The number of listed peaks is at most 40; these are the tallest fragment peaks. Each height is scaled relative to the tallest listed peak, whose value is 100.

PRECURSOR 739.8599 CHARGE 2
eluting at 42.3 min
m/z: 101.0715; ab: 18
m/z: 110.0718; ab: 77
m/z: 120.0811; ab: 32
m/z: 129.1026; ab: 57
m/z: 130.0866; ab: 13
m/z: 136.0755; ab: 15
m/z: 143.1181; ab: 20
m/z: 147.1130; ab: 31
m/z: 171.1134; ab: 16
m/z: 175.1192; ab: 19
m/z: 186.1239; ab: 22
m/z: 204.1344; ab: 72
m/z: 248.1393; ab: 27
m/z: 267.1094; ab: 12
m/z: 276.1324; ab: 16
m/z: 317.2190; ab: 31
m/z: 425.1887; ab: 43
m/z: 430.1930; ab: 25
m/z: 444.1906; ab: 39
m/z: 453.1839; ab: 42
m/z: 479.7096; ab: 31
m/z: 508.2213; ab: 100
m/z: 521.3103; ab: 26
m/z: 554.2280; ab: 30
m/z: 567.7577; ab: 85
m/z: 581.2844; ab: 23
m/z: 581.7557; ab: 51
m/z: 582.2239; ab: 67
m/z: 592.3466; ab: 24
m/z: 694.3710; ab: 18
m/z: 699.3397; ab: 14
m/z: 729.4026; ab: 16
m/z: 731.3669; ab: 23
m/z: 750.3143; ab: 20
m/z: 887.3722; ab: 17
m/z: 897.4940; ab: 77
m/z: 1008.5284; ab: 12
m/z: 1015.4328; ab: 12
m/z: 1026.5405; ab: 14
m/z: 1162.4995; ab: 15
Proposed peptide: GGGSGHEPAHAGFIGK
Posterior probability: 99%
Precursor mass error: -0.7 ppm; Intensity explained: 81%; Source protein: Triokinase/FMN cyclase (TKFC, Q3LXA3)
Ions assigned: {"immonium H": 110.0718, "immonium F": 120.0811, "y1-H2O": 129.1026, "y1-NH3": 130.0866, "internal-IG-CO": 143.1181, "y1": 147.1130, "internal-IG": 171.1134, "y2-H2O": 186.1239, "y2": 204.1344, "internal-HE": 267.1094, "internal-AGF": 276.1324, "y3": 317.2190, "a6": 425.1887, "b10(2+)": 444.1906, "b6": 453.1839, "b11(2+)": 479.7096, "b12(2+)": 508.2213, "y5": 521.3103, "a7": 554.2280, "internal-PAHAGF": 581.2844, "b13(2+)": 581.7557, "b7": 582.2239, "y6": 592.3466, "y7": 729.4026, "b9": 750.3143, "b10": 887.3722, "y9": 897.4940, "y10-H2O": 1008.5284, "b12": 1015.4328, "y10": 1026.5405, "b13": 1162.4995}

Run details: Sample species: Homo sapiens. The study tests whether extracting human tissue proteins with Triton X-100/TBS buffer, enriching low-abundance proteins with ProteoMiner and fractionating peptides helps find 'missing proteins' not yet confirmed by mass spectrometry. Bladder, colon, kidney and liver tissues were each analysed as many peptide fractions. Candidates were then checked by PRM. Precursors were fragmented using HCD.